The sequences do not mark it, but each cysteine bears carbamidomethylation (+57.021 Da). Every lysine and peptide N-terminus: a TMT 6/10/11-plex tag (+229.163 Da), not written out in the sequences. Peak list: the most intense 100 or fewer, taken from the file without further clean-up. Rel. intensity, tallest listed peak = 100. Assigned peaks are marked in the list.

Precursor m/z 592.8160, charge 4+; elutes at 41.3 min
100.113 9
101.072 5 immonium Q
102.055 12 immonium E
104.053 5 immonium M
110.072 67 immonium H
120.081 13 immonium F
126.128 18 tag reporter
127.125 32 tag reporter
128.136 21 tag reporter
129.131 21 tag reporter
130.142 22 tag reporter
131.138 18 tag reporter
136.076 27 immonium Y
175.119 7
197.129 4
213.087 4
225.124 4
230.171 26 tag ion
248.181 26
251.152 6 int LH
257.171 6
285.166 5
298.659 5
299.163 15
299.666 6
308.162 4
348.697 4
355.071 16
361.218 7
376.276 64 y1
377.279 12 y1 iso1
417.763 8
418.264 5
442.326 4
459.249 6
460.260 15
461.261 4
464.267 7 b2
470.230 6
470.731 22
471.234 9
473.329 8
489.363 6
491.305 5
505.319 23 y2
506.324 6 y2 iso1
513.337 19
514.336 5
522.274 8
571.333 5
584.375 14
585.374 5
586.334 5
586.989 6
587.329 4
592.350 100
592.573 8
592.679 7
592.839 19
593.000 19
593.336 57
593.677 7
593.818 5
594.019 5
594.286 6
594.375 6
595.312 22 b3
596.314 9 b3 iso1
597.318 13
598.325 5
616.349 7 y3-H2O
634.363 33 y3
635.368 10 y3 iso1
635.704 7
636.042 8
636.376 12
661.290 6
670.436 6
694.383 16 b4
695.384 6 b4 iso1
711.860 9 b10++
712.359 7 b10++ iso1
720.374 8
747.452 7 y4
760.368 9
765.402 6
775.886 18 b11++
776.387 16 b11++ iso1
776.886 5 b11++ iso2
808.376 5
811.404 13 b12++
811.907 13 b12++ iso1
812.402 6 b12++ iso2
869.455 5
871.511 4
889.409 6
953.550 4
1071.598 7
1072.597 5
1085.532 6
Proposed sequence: SFMVYNSLHNQAIEEK (prob. 0.99)
Chemical formula: C100[13C]8H168N24[15N]2O31S | Error: +2.1 ppm | Cleavages seen: 9 of 15 | Order not fixed by the main ion series: S1-F2, Y5-N10

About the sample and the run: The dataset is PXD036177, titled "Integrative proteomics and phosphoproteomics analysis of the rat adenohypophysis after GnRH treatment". The sample under study is from Rattus norvegicus. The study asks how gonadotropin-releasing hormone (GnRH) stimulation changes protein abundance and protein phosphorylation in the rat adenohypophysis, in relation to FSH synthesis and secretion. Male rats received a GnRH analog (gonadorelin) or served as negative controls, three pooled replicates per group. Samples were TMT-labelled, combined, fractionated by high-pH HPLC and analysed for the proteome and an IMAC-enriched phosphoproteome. The sample: material: adenohypophysis; multiplexed conditions: negative control and GnRH (gonadorelin) treated. Protease used: trypsin. Precursors were fragmented using HCD; instrument: Q Exactive HF.